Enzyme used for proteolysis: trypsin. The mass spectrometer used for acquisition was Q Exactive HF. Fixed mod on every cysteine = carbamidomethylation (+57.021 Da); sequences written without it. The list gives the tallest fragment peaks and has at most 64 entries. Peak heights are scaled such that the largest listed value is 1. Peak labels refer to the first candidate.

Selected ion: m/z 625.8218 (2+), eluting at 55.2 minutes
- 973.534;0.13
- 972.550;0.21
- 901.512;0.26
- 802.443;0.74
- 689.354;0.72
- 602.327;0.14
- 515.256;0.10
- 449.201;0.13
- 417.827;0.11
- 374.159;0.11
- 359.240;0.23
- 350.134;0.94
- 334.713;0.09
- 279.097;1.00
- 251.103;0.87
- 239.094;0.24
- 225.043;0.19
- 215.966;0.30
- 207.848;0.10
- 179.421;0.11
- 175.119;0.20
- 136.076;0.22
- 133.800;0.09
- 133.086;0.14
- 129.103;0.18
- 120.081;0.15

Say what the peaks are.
{"279.097": "b2", "350.134": "b3", "251.103": "a2", "802.443": "y8", "689.354": "y7", "901.512": "y9", "359.240": "y3", "136.076": "Y immonium", "972.550": "y10", "175.119": "y1", "602.327": "y6", "449.201": "b4"}

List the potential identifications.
{"DYAVISGADLAR": "99%"}

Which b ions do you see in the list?
b2, b3 and b4.

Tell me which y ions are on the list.
y1, y3, y6, y7, y8, y9 and y10.

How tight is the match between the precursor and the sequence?
The computed m/z is 625.8224; the error is therefore -1.0 ppm.